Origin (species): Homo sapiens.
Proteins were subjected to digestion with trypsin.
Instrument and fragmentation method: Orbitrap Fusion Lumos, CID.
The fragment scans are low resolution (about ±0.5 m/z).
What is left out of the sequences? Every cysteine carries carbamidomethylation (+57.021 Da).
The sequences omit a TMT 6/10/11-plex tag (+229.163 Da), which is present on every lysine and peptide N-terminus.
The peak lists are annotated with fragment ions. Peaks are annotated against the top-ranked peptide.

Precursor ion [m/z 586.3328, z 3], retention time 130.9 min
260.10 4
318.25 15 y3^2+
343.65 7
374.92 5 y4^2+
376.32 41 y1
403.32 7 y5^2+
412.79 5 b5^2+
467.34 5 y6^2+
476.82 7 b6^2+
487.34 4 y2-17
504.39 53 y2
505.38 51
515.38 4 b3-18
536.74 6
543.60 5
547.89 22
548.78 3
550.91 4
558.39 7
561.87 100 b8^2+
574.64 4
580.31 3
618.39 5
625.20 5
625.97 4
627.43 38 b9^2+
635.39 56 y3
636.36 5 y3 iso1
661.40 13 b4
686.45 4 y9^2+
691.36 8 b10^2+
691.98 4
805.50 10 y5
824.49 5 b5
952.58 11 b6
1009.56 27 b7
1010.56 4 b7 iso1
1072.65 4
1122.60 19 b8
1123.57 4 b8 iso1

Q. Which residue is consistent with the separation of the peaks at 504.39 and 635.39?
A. Observed difference: 131.00. Matching residue: methionine (M). Residue mass: 131.04.

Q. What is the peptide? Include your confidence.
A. VGFQYQGIMQK
Match probability: 0.99